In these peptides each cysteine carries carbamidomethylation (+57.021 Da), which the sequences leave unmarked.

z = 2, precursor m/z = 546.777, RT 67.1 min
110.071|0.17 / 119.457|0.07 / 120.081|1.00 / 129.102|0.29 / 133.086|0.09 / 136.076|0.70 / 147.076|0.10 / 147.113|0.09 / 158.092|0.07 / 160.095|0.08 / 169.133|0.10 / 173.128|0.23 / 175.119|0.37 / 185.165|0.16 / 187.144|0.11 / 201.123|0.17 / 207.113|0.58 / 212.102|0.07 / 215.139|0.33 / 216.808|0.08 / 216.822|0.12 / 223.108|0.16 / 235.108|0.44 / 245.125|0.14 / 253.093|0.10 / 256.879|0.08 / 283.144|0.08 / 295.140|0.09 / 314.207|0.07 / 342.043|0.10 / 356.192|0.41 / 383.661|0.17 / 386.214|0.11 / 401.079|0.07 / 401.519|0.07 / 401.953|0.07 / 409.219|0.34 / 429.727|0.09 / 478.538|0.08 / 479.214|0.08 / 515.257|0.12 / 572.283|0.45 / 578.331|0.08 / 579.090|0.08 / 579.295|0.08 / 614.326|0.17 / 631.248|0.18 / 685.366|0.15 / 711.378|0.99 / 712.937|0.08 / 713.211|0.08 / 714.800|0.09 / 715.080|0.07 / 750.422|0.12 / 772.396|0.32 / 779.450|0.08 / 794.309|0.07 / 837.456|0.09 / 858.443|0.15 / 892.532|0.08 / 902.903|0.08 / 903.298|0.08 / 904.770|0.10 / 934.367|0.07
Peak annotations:
175.119  y1+
386.214  y3+
515.257  y4+
614.326  y5+
711.378  y6+
356.192  y6++
858.443  y7+
429.727  y7++
235.108  b2+
158.092  y1-NH3+
207.113  a2+
120.081  imm(F)
Best hit: SFFPVENPR 0.99
Molecular formula: C51H73N13O14 | Bonds covered: 6 of 8 | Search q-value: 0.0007 | Protein: 2-hydroxyacyl-CoA lyase (A0A0F7SU98) | Position in protein: 404-412 | Precursor neutral mass: 1091.539 Da
Looks chimeric with: SYDHQYASLYFSR (3+), giving y3+ 409.219, y4+ 572.283, b5+ 631.248, y5+ 685.366, y6+ 772.396, b6+ 794.309

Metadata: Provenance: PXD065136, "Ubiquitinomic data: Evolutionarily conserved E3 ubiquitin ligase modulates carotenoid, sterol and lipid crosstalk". The sample comes from Phaffia rhodozyma. Recorded for this sample: strain: CBS 6938; genotype: wild type; material: cells; time: 12 h culture; extract: K-ε-GG ubiquitin remnant peptide enrichment. For digestion, trypsin was used. Spectra were recorded on Q Exactive HF-X using HCD fragmentation.